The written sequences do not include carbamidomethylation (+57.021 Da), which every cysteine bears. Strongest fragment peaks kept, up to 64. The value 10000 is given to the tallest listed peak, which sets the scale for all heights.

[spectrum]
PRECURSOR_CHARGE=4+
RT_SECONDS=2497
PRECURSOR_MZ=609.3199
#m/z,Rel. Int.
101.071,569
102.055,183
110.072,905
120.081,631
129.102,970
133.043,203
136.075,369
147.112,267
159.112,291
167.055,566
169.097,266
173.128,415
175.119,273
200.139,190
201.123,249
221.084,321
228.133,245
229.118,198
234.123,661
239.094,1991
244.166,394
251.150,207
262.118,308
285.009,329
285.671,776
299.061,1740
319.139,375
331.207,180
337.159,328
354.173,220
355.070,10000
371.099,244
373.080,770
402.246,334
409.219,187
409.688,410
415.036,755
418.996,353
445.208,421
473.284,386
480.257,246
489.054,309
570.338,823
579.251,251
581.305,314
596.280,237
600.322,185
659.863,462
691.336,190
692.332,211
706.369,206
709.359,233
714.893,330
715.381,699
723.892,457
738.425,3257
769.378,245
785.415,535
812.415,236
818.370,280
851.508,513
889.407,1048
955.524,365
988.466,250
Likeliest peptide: KSPTM[Oxidation]EQAVQTASAHLPAPAAVGR
ID confidence: 0.99
Other contenders: none
Modified residues: oxidation on M5 | Chemical formula: C103H172N32O34S | Theoretical neutral mass: 2433.2434 Da | Explained intensity: 32% | Bond coverage: 11 of 23 | Protein: Protein LSM14 homolog A (LSM14A, Q8ND56) | Protein's organism: Homo sapiens | Neutral mass: 2433.250 Da
Fragment ions: 175.119 = y1; 331.207 = y3; 402.246 = y4; 473.284 = y5; 570.338 = y6; 285.671 = y6++; 738.425 = y8; 851.508 = y9; 659.863 = y14++; 723.892 = y15++; 818.370 = b7; 409.688 = b7++; 889.407 = b8; 445.208 = b8++; 988.466 = b9; 714.893 = y15-H2O++; 715.381 = y15-NH3++; 228.133 = AVG internal; 409.219 = SAHL internal; 101.071 = Imm-Q; 102.055 = Imm-E; 110.072 = Imm-H

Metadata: The sample is from Homo sapiens. Experimental condition: tag: FLAG. Cleaved with trypsin. Peptides were fragmented with HCD.